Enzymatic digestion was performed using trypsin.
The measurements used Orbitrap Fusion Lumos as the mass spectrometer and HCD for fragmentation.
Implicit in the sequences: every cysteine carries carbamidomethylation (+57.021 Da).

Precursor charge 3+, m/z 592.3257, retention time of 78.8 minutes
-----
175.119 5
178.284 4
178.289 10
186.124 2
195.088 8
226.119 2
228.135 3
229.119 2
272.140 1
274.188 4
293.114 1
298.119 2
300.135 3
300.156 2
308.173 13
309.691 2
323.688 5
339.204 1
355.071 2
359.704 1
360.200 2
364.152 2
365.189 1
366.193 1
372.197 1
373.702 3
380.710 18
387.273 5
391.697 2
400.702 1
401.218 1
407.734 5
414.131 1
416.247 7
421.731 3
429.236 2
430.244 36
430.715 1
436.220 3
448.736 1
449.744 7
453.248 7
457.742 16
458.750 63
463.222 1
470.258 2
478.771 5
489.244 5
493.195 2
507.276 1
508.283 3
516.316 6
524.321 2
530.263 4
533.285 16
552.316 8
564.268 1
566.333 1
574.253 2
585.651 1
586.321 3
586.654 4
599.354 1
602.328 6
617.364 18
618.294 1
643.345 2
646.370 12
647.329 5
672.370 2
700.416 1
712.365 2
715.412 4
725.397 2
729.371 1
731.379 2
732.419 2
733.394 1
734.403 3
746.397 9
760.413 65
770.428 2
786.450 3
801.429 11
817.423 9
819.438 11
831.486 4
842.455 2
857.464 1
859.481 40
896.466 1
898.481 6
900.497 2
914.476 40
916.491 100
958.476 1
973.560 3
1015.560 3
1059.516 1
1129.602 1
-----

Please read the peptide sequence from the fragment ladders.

The precursor appears at m/z 592.3257 with charge 3+; its neutral mass is 1773.955 Da.

y-ion series, C-terminus onward, starting at 19.018 (water plus a proton):
y1 175.119: +156.101 = R
y2 274.188: +99.069 = V
y3 387.273: +113.085 = L/I
y4 516.316: +129.043 = E
y5 617.364: +101.048 = T
y(n) 819.438: +202.074 = a gap, perhaps A + M, or D + S
y(n) 916.491: +97.053 = P
y(n) 1015.560: +99.069 = V
y(n) 1129.602: +114.042 = N
Intact peptide (MH+) less the final y ion: 645.36 = an unresolved gap

b series, read from the N-terminus, starting from a proton (1.007):
b2 195.088: +194.081 = a gap, perhaps G + H
b3 308.173: +113.085 = L/I
b(n) 533.285: +225.112 = a gap, perhaps P + Q
b(n) 646.370: +113.085 = L/I
b(n) 760.413: +114.043 = N
b(n) 859.481: +99.068 = V

Partial sequence: {194.081}L{225.112}LNVP{202.074}TELVR. Each L may be isoleucine.

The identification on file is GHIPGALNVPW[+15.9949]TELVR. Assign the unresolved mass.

- GH: calculated 194.080, observed 194.081
- PGA: calculated 225.111, observed 225.112
- W[+15.9949]: calculated 202.074, observed 202.074
The peptide's calculated mass is 1773.953 Da.

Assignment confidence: 90%
Labelled peaks: {"y_1": 175.119, "y_2": 274.188, "y_3": 387.273, "y_4": 516.316, "y_5": 617.364, "y_6": 819.438, "y_7": 916.491, "y_7^2": 458.750, "y_8": 1015.560, "y_8^2": 508.283, "y_9": 1129.602, "y_13^2": 734.403, "b_2": 195.088, "b_3": 308.173, "b_6": 533.285, "b_7": 646.370, "b_7^2": 323.688, "b_8": 760.413, "b_8^2": 380.710, "b_9": 859.481, "b_9^2": 430.244, "b_10^2": 478.771, "y_5-18": 599.354, "y_6-18": 801.429, "y_6-18^2": 401.218, "y_7-18": 898.481, "y_7-18^2": 449.744, "y_13-18^2": 725.397, "b_8-17^2": 372.197, "b_9-17": 842.455, "b_9-17^2": 421.731, "b_10-17^2": 470.258, "a_8": 732.419, "a_9": 831.486, "prec-18^3": 586.321, "prec-17^3": 586.654, "PGA internal": 226.119, "LN internal": 228.135, "PW[+15.9949]-28 internal": 272.140, "PW[+15.9949] internal": 300.135, "IPGA internal": 339.204, "PGALN internal": 453.248, "PGALNV internal": 552.316}